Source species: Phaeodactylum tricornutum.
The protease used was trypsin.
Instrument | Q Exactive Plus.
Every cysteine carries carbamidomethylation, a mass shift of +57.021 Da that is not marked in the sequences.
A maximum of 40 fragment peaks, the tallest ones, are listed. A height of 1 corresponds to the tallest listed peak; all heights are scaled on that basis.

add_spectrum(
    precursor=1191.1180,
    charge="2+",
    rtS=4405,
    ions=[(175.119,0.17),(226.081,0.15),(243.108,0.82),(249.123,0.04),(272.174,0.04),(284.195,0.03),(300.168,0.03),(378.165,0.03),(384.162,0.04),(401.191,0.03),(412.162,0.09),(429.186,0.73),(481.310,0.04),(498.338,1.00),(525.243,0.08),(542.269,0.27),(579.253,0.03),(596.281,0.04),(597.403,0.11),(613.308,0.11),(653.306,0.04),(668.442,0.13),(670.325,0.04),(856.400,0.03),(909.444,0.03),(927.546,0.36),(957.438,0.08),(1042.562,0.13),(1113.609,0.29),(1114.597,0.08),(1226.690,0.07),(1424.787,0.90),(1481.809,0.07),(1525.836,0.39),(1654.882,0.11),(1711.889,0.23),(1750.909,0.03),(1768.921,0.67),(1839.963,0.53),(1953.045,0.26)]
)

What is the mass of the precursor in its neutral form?
Mass (neutral) 2380.221 Da, computed as (m/z − 1.00728) × 2.

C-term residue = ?
Arginine (R).

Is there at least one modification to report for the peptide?
None.

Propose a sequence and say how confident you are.
1) NQWLAGGETPTIADCVAVPILR (confidence 0.99)

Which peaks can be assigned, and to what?
175.119 y(1)+; 226.081 b(2)-NH3+; 243.108 b(2)+; 272.174 internal WL-CO; 300.168 internal WL; 401.191 a(3)+; 412.162 b(3)-NH3+; 429.186 b(3)+; 481.310 y(4)-NH3+; 498.338 y(4)+; 525.243 b(4)-NH3+; 542.269 b(4)+; 596.281 b(5)-NH3+; 597.403 y(5)+; 613.308 b(5)+; 653.306 b(6)-NH3+; 668.442 y(6)+; 670.325 b(6)+; 856.400 b(8)+; 927.546 y(8)+; 957.438 b(9)+; 1042.562 y(9)+; 1113.609 y(10)+; 1226.690 y(11)+; 1424.787 y(13)+; 1525.836 y(14)+; 1654.882 y(15)+; 1711.889 y(16)+; 1750.909 y(17)-H2O+; 1768.921 y(17)+; 1839.963 y(18)+; 1953.045 y(19)+

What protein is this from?
Glutathione S-transferase (PTTT1_LOCUS40471, A0A8J9XAF6), residues 161 to 182.

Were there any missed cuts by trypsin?
No.

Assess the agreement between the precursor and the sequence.
Theoretical m/z 1191.1177; mass error +0.2 ppm.